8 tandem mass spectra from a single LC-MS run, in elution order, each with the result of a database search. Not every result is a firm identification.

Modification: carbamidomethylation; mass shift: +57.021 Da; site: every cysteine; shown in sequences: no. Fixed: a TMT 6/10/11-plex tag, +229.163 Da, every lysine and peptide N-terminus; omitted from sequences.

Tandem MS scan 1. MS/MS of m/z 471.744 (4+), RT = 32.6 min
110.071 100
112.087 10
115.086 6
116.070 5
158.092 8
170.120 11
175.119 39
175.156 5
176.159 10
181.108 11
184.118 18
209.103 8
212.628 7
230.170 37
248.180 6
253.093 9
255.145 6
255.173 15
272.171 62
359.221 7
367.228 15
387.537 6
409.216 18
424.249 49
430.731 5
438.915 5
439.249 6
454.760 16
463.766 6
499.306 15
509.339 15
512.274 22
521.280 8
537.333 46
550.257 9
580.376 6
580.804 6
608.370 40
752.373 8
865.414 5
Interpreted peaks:
- y1, 175.119
- b1, 367.228
- b1++, 184.118
- b2, 424.249
- b2++, 212.628
- b3, 537.333
- y1-NH3, 158.092
- a3, 509.339
- immonium H, 110.071
- immonium R-NH3, 112.087
- intact tag, 230.170
Top candidate: HGINFYDASLGTFGR
Probability correct: 80%
Competing matches: n/a

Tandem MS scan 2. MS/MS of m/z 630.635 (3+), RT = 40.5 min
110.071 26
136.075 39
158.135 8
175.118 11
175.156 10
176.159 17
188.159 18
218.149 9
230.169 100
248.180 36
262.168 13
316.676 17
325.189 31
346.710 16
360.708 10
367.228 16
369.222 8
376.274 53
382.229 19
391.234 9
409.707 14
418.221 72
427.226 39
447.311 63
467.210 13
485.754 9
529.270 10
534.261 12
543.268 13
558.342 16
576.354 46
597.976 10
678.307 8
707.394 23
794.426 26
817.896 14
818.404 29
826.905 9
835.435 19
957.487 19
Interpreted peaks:
- y1, 376.274
- y2, 447.311
- y3, 576.354
- y4, 707.394
- y5, 794.426
- y6, 957.487
- b1, 367.228
- b2++, 262.168
- b6++, 467.210
- y3-H2O, 558.342
- b4-H3PO4++, 325.189
- b5-H3PO4++, 360.708
- b6-H3PO4, 835.435
- b6-H3PO4++, 418.221
- b8-H3PO4++, 543.268
- precursor-H3PO4+++, 597.976
- immonium H, 110.071
- immonium Y, 136.075
- intact tag, 230.169
Top candidate: HRGS[+79.9663]ADYSMEAK
Probability correct: 99%
Competing matches: n/a
Monoisotopic mass: 1888.8908 Da
Matched intensity: 65%

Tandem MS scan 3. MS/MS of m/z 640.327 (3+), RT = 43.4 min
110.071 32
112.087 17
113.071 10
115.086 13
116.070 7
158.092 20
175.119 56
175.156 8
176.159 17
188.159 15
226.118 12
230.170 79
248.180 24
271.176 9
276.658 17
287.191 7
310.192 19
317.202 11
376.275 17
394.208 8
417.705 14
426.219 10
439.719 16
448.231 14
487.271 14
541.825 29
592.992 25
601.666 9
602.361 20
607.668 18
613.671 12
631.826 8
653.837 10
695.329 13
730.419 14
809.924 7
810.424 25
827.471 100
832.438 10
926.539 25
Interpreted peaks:
- y1, 175.119
- y5, 602.361
- y6, 730.419
- y7, 827.471
- y8, 926.539
- y9++, 541.825
- b1, 317.202
- y1-NH3, 158.092
- y2-NH3, 271.176
- b3-H3PO4, 487.271
- b6-H3PO4++, 448.231
- b10-H3PO4++, 653.837
- precursor-H3PO4+++, 607.668
- int. PQ, 226.118
- immonium H, 110.071
- immonium R-NH3, 112.087
- intact tag, 230.170
Top candidate: STS[+79.9663]HDRVPQSVQIR
Probability correct: 50%
Competing matches: ST[+79.9663]SHDRVPQSVQIR, 45%

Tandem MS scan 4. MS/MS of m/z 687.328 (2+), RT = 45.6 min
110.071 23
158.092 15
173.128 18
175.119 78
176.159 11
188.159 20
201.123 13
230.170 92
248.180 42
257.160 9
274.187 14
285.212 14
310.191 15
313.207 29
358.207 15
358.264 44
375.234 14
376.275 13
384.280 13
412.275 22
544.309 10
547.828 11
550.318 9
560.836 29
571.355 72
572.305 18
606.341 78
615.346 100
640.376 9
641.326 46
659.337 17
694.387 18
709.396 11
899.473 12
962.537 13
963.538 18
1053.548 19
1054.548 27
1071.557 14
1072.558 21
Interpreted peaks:
- y1, 175.119
- y2, 274.187
- y3, 375.234
- y5, 571.355
- y1-NH3, 158.092
- y2-NH3, 257.160
- y3-NH3, 358.207
- y6-H3PO4, 640.376
- y8-H3PO4, 899.473
- b2-CH4SO, 412.275
- b3-CH4SO, 572.305
- intact tag, 230.170
Top candidate: M[+15.9949]VCS[+79.9663]PVTVR
Probability correct: 99%
Competing matches: n/a
Monoisotopic mass: 1372.6447 Da
Matched intensity: 35%
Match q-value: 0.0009

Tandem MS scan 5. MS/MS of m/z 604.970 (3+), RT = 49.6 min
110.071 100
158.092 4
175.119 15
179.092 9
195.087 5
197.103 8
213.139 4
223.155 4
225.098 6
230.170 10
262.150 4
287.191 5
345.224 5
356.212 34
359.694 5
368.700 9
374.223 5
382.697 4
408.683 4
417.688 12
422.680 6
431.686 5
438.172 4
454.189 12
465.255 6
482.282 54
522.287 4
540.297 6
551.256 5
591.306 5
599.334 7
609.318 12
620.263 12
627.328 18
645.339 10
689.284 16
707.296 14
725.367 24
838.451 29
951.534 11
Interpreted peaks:
- y1, 175.119
- y3, 345.224
- y4, 482.282
- y7, 725.367
- y8, 838.451
- y9, 951.534
- b1, 287.191
- b2, 454.189
- b6++, 431.686
- y1-NH3, 158.092
- y4-NH3, 465.255
- b2-H3PO4, 356.212
- b4-H3PO4, 540.297
- b4-H2O, 620.263
- b5-H3PO4, 627.328
- b5-H2O, 707.296
- b6-H3PO4++, 382.697
- b6-H2O++, 422.680
- int. HG, 195.087
- int. SH-CO, 197.103
- int. SH, 225.098
- immonium H, 110.071
- intact tag, 230.170
Top candidate: GS[+79.9663]PSSHLLGADHGLR
Probability correct: 95%
Competing matches: n/a
Monoisotopic mass: 1811.8883 Da
Matched intensity: 77%
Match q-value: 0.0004

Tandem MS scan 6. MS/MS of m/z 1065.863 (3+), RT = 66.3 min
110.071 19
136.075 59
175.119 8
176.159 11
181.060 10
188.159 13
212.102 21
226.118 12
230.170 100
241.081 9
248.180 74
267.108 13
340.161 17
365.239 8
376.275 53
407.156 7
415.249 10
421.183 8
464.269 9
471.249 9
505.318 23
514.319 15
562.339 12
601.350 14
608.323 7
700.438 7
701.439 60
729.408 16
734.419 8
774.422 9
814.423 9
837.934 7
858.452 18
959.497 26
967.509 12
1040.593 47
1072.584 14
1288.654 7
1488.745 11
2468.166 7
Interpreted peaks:
- y1, 376.275
- y2, 505.318
- y4, 701.439
- y7, 1040.593
- b2, 415.249
- b3, 514.319
- b4, 601.350
- b5, 729.408
- b6, 858.452
- b7, 959.497
- b8, 1072.584
- b10, 1288.654
- b12, 1488.745
- int. PNQ, 340.161
- intact tag, 230.170
Top candidate: GQVSQETLSEEASS[+79.9663]QATLPNQPVEK
Probability correct: 35%
Competing matches: GQVSQETLSEEASSQAT[+79.9663]LPNQPVEK, 30%; GQVSQETLSEEAS[+79.9663]SQATLPNQPVEK, 30%

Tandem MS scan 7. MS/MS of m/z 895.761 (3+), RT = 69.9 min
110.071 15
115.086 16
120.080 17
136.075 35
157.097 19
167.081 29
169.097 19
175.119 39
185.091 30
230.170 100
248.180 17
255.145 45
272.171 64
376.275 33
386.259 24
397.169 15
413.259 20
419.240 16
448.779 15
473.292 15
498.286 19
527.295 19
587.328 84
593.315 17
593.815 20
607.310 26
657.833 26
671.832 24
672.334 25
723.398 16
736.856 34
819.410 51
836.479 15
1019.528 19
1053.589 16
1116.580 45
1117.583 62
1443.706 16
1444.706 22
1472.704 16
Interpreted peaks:
- y1, 175.119
- y2, 272.171
- y3, 419.240
- y5, 587.328
- b7, 1053.589
- b7++, 527.295
- b8++, 607.310
- b9++, 671.832
- y2-NH3, 255.145
- y7-H3PO4, 819.410
- y9-H3PO4, 1019.528
- y10-H3PO4, 1116.580
- b2-NH3, 498.286
- b4-NH3, 723.398
- b5-NH3, 836.479
- int. PS-CO, 157.097
- int. PS-H2O, 167.081
- int. PA, 169.097
- int. PS, 185.091
- immonium F, 120.080
- immonium Y, 136.075
- intact tag, 230.170
- b9++ M+1, 672.334
- y10-H3PO4 M+1, 1117.583
Top candidate: ERPQLAECEEPSIYS[+79.9663]PAFPR
Probability correct: 99%
Competing matches: n/a
Monoisotopic mass: 2684.2509 Da
Matched intensity: 72%

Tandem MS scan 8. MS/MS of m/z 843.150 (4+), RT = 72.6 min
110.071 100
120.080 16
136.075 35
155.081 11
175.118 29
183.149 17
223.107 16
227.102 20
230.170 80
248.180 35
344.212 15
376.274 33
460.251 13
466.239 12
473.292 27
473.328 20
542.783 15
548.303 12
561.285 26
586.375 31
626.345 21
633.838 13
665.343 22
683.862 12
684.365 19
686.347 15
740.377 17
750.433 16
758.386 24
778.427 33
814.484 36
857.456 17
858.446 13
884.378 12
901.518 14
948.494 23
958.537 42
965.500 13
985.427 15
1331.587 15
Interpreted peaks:
- y1, 175.118
- y4, 466.239
- y9++, 626.345
- y10++, 683.862
- b3, 473.292
- b4, 586.375
- b6, 814.484
- b7, 901.518
- b8, 958.537
- b9++, 548.303
- y8-NH3++, 561.285
- immonium H, 110.071
- immonium F, 120.080
- intact tag, 230.170
- y10++ M+1, 684.365
Top candidate: GSVILDSGHLS[+79.9663]TASSS[+79.9663]DDLKGEEGSFR
Probability correct: 10%
Competing matches: GSVILDSGHLS[+79.9663]TASS[+79.9663]SDDLKGEEGSFR, 10%; GSVILDSGHLS[+79.9663]TAS[+79.9663]SSDDLKGEEGSFR, 10%; GSVILDSGHLSTAS[+79.9663]S[+79.9663]SDDLKGEEGSFR, 10%

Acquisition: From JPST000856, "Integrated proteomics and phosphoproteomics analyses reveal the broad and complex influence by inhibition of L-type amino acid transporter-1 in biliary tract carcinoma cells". Organism(s): Homo sapiens. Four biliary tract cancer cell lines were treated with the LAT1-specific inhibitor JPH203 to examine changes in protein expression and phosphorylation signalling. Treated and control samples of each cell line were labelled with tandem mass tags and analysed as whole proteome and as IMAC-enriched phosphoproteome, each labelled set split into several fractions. Conditions of this sample: strain: KKU-213; material: biliary tract cancer cells; extract: IMAC phosphopeptide enrichment. Digestion: trypsin. Source instrument: Q Exactive.